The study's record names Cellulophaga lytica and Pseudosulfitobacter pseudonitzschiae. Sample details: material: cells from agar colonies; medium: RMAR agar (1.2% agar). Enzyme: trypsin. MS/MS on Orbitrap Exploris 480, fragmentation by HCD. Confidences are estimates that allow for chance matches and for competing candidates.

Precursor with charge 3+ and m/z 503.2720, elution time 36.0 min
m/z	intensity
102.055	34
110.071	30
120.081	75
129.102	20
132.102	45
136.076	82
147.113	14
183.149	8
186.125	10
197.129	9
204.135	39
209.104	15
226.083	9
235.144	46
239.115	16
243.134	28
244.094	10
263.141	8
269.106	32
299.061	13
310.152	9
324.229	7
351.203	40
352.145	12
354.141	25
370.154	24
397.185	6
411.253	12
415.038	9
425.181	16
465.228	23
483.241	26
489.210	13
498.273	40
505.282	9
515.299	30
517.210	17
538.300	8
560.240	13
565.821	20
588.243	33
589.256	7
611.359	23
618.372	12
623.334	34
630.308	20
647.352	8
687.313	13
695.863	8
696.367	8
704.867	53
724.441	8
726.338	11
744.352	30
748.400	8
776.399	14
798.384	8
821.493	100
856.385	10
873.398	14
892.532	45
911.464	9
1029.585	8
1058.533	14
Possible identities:
1. VYDTHAPLLFFGK [high, 99%]
Mods: none
Calculated monoisotopic mass: 1506.7871 Da
Error: +4.7 ppm
Bonds covered: 12 of 12
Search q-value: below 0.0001
Protein: Type I phosphodiesterase/nucleotide pyrophosphatase (Celly_2080, F0REC6)
Protein positions: 509-521
Taxon: Cellulophaga lytica
Measured neutral mass: 1506.794 Da
Annotated peaks: 110.071 imm. H | 120.081 imm. F | 129.102 y1-H2O | 136.076 imm. Y | 147.113 y1 | 186.125 y2-H2O | 204.135 y2 | 209.104 internal HA | 235.144 a2 | 239.115 internal TH | 263.141 b2 | 310.152 internal THA | 324.229 internal PLL | 351.203 y3 | 354.141 internal DTH | 411.253 y7++ | 425.181 internal DTHA | 498.273 y4 | 515.299 y9++ | 565.821 y10++ | 611.359 y5 | 623.334 y11++ | 687.313 b6 | 695.863 y12-H2O++ | 696.367 y12-H2O++ iso1 | 704.867 y12++ | 724.441 y6 | 821.493 y7 | 892.532 y8 | 1029.585 y9